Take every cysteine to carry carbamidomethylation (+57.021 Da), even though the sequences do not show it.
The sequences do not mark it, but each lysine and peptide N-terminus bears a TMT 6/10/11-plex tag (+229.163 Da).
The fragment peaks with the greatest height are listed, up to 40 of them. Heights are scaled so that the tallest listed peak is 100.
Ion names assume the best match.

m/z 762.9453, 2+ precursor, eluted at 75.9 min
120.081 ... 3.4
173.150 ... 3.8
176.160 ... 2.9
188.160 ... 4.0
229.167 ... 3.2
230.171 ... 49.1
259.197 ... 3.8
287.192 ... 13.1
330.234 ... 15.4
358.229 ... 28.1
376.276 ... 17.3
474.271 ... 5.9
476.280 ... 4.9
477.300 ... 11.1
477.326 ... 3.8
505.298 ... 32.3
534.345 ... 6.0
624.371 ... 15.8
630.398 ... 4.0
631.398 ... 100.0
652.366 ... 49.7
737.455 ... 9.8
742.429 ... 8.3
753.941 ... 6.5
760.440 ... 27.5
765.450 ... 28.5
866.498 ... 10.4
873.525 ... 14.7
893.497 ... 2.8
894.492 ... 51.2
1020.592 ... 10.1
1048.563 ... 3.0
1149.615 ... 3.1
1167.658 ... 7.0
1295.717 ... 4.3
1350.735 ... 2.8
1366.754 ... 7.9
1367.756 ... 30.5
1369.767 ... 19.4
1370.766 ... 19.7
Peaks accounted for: 120.081 immonium F, 230.171 tag ion, 259.197 a1, 287.192 b1, 330.234 a2, 358.229 b2, 376.276 y1, 477.300 a3, 477.326 y2, 505.298 b3, 534.345 y3, 624.371 a4, 631.398 y4, 652.366 b4, 737.455 a5, 742.429 y5-H2O, 753.941 prec-H2O^2+, 760.440 y5, 765.450 b5, 866.498 a6, 873.525 y6, 894.492 b6, 1020.592 y7, 1048.563 b8, 1149.615 b9, 1167.658 y8
Assignment: GAFFIEPGTK (99%)
Formula: C67[13C]8H115N13[15N]2O18; Theoretical neutral mass: 1523.8754 Da; Bond coverage: 9 of 9; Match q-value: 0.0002; From protein: Large ribosomal subunit assembly factor BipA (bipA, Q31N14); Location: 507-516; Neutral mass: 1523.876 Da

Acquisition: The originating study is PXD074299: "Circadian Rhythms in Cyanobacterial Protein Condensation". Material from Synechococcus elongatus PCC 7942 = FACHB-805 was analysed. Protein digestion was performed with trypsin. Run on Orbitrap Fusion Lumos, fragmented with HCD.